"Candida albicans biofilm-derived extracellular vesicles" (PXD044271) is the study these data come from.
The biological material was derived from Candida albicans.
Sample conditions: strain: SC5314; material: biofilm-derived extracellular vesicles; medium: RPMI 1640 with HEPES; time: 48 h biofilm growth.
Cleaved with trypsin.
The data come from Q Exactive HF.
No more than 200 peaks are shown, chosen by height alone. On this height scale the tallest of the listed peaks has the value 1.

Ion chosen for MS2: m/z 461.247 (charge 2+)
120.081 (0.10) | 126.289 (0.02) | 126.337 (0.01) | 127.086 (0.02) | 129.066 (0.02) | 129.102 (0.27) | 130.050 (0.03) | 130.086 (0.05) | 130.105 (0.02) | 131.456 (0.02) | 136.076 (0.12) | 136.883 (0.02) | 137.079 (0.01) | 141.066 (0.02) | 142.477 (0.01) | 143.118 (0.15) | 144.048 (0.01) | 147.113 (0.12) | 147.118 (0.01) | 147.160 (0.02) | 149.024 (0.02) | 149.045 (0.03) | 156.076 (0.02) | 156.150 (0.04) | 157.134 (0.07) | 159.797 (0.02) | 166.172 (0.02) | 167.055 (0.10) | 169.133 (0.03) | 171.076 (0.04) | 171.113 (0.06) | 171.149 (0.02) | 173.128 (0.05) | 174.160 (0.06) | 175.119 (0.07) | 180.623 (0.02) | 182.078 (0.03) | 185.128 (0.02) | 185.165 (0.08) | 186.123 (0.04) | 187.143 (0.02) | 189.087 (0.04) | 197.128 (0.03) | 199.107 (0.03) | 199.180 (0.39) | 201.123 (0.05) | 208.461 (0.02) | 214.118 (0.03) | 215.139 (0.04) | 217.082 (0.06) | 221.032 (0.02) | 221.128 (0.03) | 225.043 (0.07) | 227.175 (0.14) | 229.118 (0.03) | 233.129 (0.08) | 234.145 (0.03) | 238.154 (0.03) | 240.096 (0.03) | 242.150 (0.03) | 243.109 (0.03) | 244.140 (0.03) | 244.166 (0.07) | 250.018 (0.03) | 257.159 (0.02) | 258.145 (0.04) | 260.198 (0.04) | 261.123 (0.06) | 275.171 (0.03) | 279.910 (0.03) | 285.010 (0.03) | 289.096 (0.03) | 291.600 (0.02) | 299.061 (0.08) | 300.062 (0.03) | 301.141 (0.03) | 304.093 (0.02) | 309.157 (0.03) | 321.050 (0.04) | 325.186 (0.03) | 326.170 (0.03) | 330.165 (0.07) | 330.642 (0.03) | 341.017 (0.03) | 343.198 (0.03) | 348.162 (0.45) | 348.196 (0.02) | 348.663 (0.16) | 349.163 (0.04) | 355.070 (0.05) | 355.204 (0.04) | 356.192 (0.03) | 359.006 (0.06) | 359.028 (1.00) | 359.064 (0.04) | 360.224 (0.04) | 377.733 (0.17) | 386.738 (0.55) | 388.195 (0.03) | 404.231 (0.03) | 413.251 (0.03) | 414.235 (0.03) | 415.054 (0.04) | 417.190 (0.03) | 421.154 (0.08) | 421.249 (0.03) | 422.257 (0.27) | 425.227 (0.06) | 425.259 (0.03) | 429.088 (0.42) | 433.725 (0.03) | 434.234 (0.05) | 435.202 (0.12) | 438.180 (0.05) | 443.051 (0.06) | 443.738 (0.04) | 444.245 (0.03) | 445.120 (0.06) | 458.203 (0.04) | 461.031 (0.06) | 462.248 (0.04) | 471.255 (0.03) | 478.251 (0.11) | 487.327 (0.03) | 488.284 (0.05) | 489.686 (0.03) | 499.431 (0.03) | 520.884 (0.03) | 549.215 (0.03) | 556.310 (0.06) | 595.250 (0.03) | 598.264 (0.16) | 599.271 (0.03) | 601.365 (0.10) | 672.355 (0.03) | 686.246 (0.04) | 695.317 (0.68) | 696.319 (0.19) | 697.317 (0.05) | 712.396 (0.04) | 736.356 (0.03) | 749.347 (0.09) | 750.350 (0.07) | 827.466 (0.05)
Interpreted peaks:
y1 147.113
y2 275.171
y3 435.202
y4 598.264
y5 695.317
y5 2+ 348.162
b2 227.175
y1-H2O 129.102
y1-NH3 130.086
y2-H2O 257.159
y2-NH3 258.145
y3-H2O 417.190
a2 199.180
internal PYC[+57.0215] 421.154
internal PYC[+57.0215]Q 549.215
imm(Y) 136.076
y1-H2O isotope 130.105
imm(Y) isotope 137.079
y5 2+ isotope 348.663
y5 2+ 2nd isotope 349.163
y4 isotope 599.271
y5 isotope 696.319
y5 2nd isotope 697.317
Proposed sequence: ILPYC[+57.0215]QK 0.95
Formula: C42H68N10O11S; Calculated monoisotopic mass: 920.4790 Da; Cleavages seen: 5 of 6; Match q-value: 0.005; From protein: Clathrin heavy chain (CHC1, A0A1D8PPS9); Precursor neutral mass: 920.479 Da; Order not fixed by the main ion series: none